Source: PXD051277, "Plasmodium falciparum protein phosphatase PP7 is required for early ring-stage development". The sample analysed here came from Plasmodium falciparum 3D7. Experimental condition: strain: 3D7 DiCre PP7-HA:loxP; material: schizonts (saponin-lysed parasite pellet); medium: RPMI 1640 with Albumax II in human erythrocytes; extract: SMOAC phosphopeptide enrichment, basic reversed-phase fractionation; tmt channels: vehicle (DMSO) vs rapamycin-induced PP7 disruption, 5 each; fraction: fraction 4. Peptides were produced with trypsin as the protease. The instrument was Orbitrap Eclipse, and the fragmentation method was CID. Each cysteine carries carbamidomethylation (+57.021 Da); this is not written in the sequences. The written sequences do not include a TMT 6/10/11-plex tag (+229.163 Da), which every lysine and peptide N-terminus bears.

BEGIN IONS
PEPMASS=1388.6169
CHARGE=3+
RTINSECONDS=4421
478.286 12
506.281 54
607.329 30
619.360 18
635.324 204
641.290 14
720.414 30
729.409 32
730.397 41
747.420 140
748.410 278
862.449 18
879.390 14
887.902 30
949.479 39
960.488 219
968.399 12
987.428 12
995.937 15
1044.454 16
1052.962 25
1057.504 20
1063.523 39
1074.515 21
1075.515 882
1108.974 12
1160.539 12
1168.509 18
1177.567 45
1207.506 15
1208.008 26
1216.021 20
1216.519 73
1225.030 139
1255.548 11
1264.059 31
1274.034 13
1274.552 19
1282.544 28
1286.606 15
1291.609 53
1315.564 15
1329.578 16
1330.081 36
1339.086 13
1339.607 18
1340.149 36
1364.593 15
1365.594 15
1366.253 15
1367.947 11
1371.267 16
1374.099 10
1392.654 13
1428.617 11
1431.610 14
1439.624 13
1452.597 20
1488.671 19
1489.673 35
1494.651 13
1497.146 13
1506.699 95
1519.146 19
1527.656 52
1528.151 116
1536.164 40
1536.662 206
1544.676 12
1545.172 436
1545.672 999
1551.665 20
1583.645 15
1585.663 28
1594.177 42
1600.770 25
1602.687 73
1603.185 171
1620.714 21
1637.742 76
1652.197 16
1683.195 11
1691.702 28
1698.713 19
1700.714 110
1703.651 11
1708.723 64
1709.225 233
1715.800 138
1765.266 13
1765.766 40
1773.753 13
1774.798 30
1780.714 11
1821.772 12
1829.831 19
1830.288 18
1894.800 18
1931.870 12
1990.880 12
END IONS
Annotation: 478.286 a2 | 506.281 b2 | 607.329 a3 | 619.360 y3 | 635.324 b3 | 641.290 int. PNNSLD | 720.414 a4 | 729.409 y4-H2O | 730.397 b4-H2O | 747.420 y4 | 748.410 b4 | 862.449 y5 | 879.390 y13-NH3(2+) | 887.902 y13(2+) | 949.479 y6 | 960.488 b6 | 987.428 y15-NH3(2+) | 995.937 y15(2+) | 1044.454 y16-NH3(2+) | 1052.962 y16(2+) | 1057.504 b7-H2O | 1063.523 y7 | 1075.515 b7 | 1108.974 y17-NH3(2+) | 1160.539 y8-NH3 | 1177.567 y8 | 1216.021 y19-H2O(2+) | 1216.519 y19-NH3(2+) | 1225.030 y19(2+) | 1255.548 b20-NH3(2+) | 1264.059 b20(2+) | 1274.034 y20-NH3(2+) | 1282.544 y20(2+) | 1286.606 b9 | 1291.609 y9 | 1329.578 b21(2+) | 1330.081 y21-H2O(2+) | 1339.086 y21(2+) | 1374.099 y22-NH3(2+) | 1392.654 y10 | 1428.617 b23-NH3(2+) | 1439.624 y23(2+) | 1489.673 y11-NH3 | 1506.699 y11 | 1536.164 y25-H2O(2+) | 1536.662 y25-NH3(2+) | 1545.172 y25(2+) | 1545.672 y25(2+)+i | 1594.177 y26-NH3(2+) | 1600.770 b12 | 1602.687 y26(2+) | 1603.185 y26(2+)+i | 1620.714 y12-NH3 | 1637.742 y12 | 1700.714 b28-NH3(2+) | 1708.723 y28(2+) | 1709.225 b28(2+) | 1715.800 b13 | 1765.266 y29(2+) | 1765.766 y29(2+)+i | 1774.798 y13 | 1829.831 b14 | 1894.800 b31(2+) | 1990.880 y15
Peptide candidates:
- FEEIPDDPNNSLDNTENSEHMNTNNNSDQNEK (99%)
Modifications: only the fixed ones; Error: -0.3 ppm; Intensity explained: 88%; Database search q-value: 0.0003; Protein match: protein-serine/threonine phosphatase (PF3D7_1138500, Q8IHY0); Position in protein: 763-794; Neutral mass: 4162.829 Da